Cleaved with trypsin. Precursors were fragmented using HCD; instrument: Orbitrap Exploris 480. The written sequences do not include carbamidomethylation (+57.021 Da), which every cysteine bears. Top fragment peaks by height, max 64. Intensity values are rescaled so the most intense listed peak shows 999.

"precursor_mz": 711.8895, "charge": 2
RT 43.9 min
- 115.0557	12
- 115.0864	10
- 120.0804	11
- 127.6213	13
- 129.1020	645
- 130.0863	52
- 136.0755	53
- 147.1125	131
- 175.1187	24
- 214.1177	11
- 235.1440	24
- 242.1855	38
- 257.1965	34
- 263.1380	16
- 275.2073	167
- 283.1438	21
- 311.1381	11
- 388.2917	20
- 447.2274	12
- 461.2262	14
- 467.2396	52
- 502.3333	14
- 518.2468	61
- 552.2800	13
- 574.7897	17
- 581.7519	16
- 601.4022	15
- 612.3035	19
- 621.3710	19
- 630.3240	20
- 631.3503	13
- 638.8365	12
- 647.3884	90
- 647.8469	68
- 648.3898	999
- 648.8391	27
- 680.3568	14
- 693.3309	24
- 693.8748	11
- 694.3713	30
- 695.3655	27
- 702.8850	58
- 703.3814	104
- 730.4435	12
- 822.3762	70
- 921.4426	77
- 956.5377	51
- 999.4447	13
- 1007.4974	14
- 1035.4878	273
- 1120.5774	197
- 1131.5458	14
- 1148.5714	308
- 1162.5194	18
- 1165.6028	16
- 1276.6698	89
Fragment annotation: y1-H2O = 129.1020, b9 = 1148.5714, b8 = 1035.4878, a9 = 1120.5774, y2 = 275.2073, y1 = 147.1125, precursor-NH3++ = 703.3814, b10 = 1276.6698, b7 = 921.4426, b6 = 822.3762, b8++ = 518.2468, precursor-H2O++ = 702.8850, imm Y = 136.0755, b3 = 467.2396, y1-NH3 = 130.0863, y8 = 956.5377, internal-IK = 242.1855, y2-H2O = 257.1965, b5 = 693.3309, a2 = 283.1438, b10-NH3++ = 630.3240, y3 = 388.2917, b9++ = 574.7897, y5 = 601.4022, b7++ = 461.2262, b9-NH3 = 1131.5458, a8 = 1007.4974, y4 = 502.3333, b10++ = 638.8365, y6 = 730.4435, b2 = 311.1381, internal-VN = 214.1177, imm F = 120.0804
Proposed peptide: YFRPEEVNIKK
Chance of being right: 99%
Matched intensity: 64% | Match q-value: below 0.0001 | Stretches of unproven order: Y1-F2, P4-E5